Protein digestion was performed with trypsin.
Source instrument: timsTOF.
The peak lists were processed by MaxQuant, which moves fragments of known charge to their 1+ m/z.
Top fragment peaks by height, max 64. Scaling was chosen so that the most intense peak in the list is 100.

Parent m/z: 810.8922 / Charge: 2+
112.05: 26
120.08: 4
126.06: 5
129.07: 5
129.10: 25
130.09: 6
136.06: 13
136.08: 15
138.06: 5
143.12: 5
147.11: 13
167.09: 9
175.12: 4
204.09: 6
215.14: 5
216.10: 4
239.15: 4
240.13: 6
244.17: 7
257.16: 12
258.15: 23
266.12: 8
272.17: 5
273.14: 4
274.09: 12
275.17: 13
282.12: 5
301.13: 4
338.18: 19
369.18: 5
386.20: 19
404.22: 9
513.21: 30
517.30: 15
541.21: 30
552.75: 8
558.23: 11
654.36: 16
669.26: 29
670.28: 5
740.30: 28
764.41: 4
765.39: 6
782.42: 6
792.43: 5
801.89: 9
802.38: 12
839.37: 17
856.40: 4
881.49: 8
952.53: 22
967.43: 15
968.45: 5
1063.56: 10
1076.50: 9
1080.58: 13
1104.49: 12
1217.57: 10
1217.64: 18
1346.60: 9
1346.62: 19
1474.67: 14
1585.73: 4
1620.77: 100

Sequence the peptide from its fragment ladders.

Precursor m/z 810.8922 at 2+ works out to 1619.770 Da neutral mass.

Take water plus a proton (19.018) as the start and read the y series from the C-terminus:
y1 147.11: +128.09 = K
y2 275.17: +128.06 = Q
y3 404.22: +129.05 = E
y4 517.30: +113.08 = L/I
y5 654.36: +137.06 = H
y6 782.42: +128.06 = Q
y7 881.49: +99.07 = V
y8 952.53: +71.04 = A
y9 1080.58: +128.05 = Q
y10 1217.64: +137.06 = H
Between the last y ion and the whole peptide (MH+): 403.14 = a stretch that the mass alone does not identify

Starting from a proton (1.007), the b series reads from the N-terminus:
b? 541.21: +540.20 = a stretch that the mass alone does not identify
b? 669.26: +128.05 = Q
b? 740.30: +71.04 = A
b? 839.37: +99.07 = V
b? 967.43: +128.06 = Q
b? 1104.49: +137.06 = H
b? 1217.57: +113.08 = L/I
b? 1346.62: +129.05 = E
b? 1474.67: +128.05 = Q
End of the b ladder to MH+ - H2O: 128.10 = K

Putting the steps together: [403.14]HQAVQHLEQK. This is not a full sequence. Mass does not tell L from I, so L stands for either.

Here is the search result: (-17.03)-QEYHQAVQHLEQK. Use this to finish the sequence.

403.14 = (-17.03)-QEY (calculated 403.138)
The whole peptide comes to 1619.769 Da, against 1619.770 measured.

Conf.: near certain, 99%
Peak assignments:
129.10,y1-H2O
130.09,y1-NH3
136.08,imm. Y
147.11,y1
257.16,y2-H2O
258.15,y2-NH3
266.12,internal HQ
273.14,internal YH-CO
275.17,y2
301.13,internal YH
386.20,y3-H2O
404.22,y3
513.21,a4
517.30,y4
541.21,b4
552.75,b9²⁺
558.23,internal EYHQ
654.36,y5
669.26,b5
740.30,b6
764.41,y6-H2O
765.39,y6-NH3
782.42,y6
801.89,parent-H2O²⁺
802.38,parent-NH3²⁺
839.37,b7
881.49,y7
952.53,y8
967.43,b8
1063.56,y9-NH3
1080.58,y9
1104.49,b9
1217.57,b10
1217.64,y10
1346.62,b11
1474.67,b12
1620.77,parent